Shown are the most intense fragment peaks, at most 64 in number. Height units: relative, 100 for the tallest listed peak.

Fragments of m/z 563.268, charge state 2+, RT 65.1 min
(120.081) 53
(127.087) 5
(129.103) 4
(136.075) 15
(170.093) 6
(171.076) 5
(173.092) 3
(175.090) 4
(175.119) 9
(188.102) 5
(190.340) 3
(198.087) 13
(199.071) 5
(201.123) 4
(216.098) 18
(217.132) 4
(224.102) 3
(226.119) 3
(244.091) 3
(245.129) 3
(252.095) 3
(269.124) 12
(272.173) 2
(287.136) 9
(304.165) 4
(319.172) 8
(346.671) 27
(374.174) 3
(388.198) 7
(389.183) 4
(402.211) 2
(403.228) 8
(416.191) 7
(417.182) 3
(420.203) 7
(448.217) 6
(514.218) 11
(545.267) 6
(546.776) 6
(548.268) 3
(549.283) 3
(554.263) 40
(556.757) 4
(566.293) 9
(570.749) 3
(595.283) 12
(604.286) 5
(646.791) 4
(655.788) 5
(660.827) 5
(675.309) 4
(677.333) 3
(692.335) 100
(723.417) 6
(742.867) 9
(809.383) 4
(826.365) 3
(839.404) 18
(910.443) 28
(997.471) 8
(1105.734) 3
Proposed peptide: QSAFPFESGR (0.99)
Modified residues: none
Molecular formula: C50H72N14O16
Theoretical neutral mass: 1124.5251 Da
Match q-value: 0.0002
Identified fragments: [(692.335, "y6"), (120.081, "imm. F"), (554.263, "precursor-H2O^2"), (910.443, "y8"), (346.671, "y6^2"), (839.404, "y7"), (216.098, "b2"), (198.087, "b2-H2O"), (269.124, "b3-H2O"), (595.283, "y5"), (287.136, "b3"), (175.119, "y1"), (319.172, "y3"), (997.471, "y9"), (416.191, "b4-H2O"), (420.203, "y7^2"), (448.217, "y4"), (199.071, "b2-NH3"), (188.102, "a2"), (675.309, "y6-NH3"), (217.132, "internal FP-CO"), (245.129, "internal FP"), (374.174, "internal PFE")]

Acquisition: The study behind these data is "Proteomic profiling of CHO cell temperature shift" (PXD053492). Species of origin: Cricetulus griseus. Sample conditions: strain: CHO-K1 (monoclonal antibody producing); material: cells; medium: SFM-II; treatment: 37 °C (no shift). The digesting enzyme was trypsin. Instrument and fragmentation method: Orbitrap Eclipse, HCD.